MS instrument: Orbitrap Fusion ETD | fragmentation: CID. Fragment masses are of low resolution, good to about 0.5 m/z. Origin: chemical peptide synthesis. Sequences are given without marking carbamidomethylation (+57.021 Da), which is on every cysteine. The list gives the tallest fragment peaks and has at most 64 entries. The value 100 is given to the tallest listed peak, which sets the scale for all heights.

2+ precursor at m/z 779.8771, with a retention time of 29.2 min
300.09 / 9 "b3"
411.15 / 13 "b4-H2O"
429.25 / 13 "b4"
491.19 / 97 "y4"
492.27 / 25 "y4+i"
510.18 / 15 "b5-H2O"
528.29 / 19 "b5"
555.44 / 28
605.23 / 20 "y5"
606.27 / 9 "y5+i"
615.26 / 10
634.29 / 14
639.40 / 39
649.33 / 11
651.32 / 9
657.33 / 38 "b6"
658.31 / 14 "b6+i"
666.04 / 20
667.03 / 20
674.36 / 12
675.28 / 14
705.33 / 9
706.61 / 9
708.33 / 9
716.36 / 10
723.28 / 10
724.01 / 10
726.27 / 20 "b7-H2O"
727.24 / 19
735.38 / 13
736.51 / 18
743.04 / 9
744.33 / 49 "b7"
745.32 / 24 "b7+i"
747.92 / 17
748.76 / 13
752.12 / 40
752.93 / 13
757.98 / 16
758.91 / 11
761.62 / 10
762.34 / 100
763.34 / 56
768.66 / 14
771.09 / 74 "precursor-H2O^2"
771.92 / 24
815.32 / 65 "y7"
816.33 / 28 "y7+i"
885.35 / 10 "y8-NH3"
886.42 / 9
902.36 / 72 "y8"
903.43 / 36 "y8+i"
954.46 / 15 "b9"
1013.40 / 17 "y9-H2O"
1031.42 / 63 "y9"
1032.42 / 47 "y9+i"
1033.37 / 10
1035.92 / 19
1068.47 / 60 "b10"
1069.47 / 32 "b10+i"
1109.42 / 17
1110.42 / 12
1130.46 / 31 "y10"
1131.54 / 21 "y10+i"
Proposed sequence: EVAEVESPLNPSCK
Certainty: confident
Modifications: only the fixed ones; Theoretical neutral mass: 1557.7345 Da; Share of listed intensity explained: 58%; Bonds covered: 7 of 13; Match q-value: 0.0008; Order taken from the database: E1-A3, P8-L9, P11-K14